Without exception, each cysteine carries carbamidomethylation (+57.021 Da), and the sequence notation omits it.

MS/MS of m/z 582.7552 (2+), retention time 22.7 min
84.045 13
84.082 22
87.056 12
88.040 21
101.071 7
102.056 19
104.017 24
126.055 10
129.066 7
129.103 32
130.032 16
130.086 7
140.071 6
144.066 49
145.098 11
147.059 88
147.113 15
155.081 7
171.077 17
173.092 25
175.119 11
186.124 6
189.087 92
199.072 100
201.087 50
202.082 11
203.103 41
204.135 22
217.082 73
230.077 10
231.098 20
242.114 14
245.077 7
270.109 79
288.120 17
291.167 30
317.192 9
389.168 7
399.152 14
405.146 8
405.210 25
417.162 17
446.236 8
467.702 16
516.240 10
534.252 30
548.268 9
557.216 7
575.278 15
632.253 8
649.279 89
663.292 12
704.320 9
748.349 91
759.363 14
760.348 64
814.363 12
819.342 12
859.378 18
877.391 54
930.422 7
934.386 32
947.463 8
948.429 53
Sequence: DTAEVDENSGK, confident
Chemical formula: C45H73N13O23; Mass error: +1.4 ppm; Intensity explained: 66%; Neutral mass: 1163.496 Da; Stretches of unproven order: D1-T2
Ion assignments:
* 147.11 = y1
* 204.14 = y2
* 291.17 = y3
* 405.21 = y4
* 534.25 = y5
* 649.28 = y6
* 748.35 = y7
* 877.39 = y8
* 948.43 = y9
* 217.08 = b2
* 288.12 = b3
* 417.16 = b4
* 129.10 = y1-H2O
* 130.09 = y1-NH3
* 186.12 = y2-H2O
* 632.25 = y6-NH3
* 859.38 = y8-H2O
* 930.42 = y9-H2O
* 199.07 = b2-H2O
* 270.11 = b3-H2O
* 399.15 = b4-H2O
* 88.04 = a1
* 189.09 = a2
* 389.17 = a4
* 145.10 = int. TA-CO
* 155.08 = int. TA-H2O
* 173.09 = int. TA
* 201.09 = int. AE
* 202.08 = int. NS
* 245.08 = int. DE
* 84.05 = imm(E-H2O)
* 84.08 = imm(K-NH3)
* 87.06 = imm(N)
* 102.06 = imm(E)

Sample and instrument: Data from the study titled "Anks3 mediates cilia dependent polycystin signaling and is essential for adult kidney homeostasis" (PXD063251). Sample organism: Mus musculus. The sample: strain: Pkd1 flox/flox; Pax8rtTA; TetOCre; material: primary kidney cell culture; extract: anti-Anks3 immunoprecipitate, 75 kDa gel band. Proteolytic enzyme: trypsin. Data acquired on Q Exactive Plus.